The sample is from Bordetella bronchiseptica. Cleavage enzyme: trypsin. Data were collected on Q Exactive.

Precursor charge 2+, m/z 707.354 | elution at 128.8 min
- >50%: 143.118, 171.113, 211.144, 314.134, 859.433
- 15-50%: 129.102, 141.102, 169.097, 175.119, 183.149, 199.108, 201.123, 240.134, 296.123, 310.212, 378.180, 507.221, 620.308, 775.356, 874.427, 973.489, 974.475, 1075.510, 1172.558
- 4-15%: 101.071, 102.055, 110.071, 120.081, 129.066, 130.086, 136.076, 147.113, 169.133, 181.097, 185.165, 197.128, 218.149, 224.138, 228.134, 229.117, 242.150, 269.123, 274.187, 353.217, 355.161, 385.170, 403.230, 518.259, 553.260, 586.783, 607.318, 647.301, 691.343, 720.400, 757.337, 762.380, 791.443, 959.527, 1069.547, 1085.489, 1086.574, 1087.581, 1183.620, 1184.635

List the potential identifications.
GLAPTDPAALEC(cam)AK (high, 99%)

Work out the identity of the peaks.
102.055 imm. E
129.102 y(1)-H2O
130.086 y(1)-NH3
141.102 internal AP-CO
143.118 a(2)
147.113 y(1)
169.097 internal AP
171.113 b(2)
181.097 internal PT-H2O
199.108 internal PT
201.123 y(2)-NH3
218.149 y(2)
224.138 b(3)-H2O
240.134 internal PAA
242.150 b(3)
296.123 internal PTD-H2O
314.134 internal PTD
353.217 internal PAAL
355.161 internal DPAA
378.180 y(3)
385.170 internal APTD
507.221 y(4)
553.260 internal PTDPAA
586.783 y(11)^2+
620.308 y(5)
691.343 y(6)
762.380 y(7)
859.433 y(8)
1075.510 y(10)
1172.558 y(11)
Apparently also in the isolation window: VEPLVVQEDVER, charge 2, m/z 706.37; its peaks: y(1) 175.119, b(2) 229.117, y(3) 403.230, y(4) 518.259, y(5) 647.301, y(6) 775.356, y(7) 874.427, y(8) 973.489, y(9) 1086.574